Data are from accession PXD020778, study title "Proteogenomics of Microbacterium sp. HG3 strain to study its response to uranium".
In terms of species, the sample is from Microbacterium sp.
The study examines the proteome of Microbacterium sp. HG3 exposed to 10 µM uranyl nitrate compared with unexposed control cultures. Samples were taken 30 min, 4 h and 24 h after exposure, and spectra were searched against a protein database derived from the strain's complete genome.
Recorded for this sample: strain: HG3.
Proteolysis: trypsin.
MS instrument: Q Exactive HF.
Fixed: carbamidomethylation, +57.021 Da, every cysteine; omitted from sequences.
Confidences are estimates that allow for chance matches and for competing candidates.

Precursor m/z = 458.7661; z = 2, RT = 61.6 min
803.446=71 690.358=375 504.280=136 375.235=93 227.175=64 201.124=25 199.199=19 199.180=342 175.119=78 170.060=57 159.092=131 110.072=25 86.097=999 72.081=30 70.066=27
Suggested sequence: ILWESIR (99%)
PTMs: none | Monoisotopic mass: 915.5178 Da | Matched intensity: 94% | Backbone bonds with an ion: 5 of 6 | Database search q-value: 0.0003 | Neutral mass: 915.518 Da | Order not fixed by the main ion series: S5-I6
Matched peaks: 86.097 = immonium L/I, 159.092 = immonium W, 175.119 = y1, 199.180 = a2, 201.124 = internal-SI, 227.175 = b2, 375.235 = y3, 504.280 = y4, 690.358 = y5, 803.446 = y6